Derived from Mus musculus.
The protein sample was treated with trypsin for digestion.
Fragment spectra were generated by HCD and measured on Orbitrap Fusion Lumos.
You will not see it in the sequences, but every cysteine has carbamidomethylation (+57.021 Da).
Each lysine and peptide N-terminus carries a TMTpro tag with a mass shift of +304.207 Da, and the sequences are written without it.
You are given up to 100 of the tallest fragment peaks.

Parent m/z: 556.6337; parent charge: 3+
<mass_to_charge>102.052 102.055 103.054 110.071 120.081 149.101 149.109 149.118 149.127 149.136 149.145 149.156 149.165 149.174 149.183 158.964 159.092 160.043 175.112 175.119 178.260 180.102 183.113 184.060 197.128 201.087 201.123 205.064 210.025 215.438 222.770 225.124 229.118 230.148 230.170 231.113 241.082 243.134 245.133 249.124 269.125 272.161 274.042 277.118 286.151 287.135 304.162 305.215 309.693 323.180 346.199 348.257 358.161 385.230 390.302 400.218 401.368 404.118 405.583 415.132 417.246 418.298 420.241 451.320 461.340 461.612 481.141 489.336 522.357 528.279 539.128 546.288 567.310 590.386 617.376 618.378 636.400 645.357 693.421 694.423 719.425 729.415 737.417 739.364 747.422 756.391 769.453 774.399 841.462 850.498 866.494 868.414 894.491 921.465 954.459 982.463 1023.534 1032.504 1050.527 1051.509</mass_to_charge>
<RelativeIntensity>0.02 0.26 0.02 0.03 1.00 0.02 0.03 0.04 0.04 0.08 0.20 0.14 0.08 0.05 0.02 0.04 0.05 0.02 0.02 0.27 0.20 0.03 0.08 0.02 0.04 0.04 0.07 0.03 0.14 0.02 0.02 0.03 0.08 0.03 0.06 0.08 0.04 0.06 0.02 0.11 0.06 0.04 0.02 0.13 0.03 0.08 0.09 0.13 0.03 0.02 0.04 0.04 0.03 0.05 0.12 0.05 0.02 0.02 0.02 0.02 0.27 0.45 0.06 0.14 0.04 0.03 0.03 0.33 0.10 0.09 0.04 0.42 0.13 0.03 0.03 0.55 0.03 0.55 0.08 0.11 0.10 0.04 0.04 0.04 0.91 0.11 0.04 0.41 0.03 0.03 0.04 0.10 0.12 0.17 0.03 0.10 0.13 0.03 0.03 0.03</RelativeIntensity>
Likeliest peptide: IAEEFEVELER (secure)
PTMs: only the fixed ones; Molecular formula: C68[13C]7H119N15[15N]2O25; Mass error: +3.2 ppm; Bonds covered: 10 of 10; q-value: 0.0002; Observed mass: 1666.879 Da; Residues whose order the peaks leave open: none
What each peak is:
ion	m/z
immonium F	120.081
b4	747.422
y5	645.357
b3	618.378
b1	418.298
y4	546.288
y6	774.399
b2	489.336
y1	175.119
y3	417.246
immonium E	102.055
y7	921.465
cleaved tag	305.215
EF internal	277.118
b6	1023.534
a1	390.302
b5	894.491
EF-CO internal	249.124
y6-H2O	756.391
a4	719.425
y2	304.162
y4-H2O	528.279
EV internal	229.118
y2-NH3	287.135
EV-CO internal	201.123
EL internal	243.134
y3-NH3	400.218
a5	866.494
a2	461.340
AE internal	201.087
b4-H2O	729.415
y8-H2O	1032.504
y2-H2O	286.151
EVE internal	358.161
EL-H2O internal	225.124
a3	590.386
y5(2+)	323.180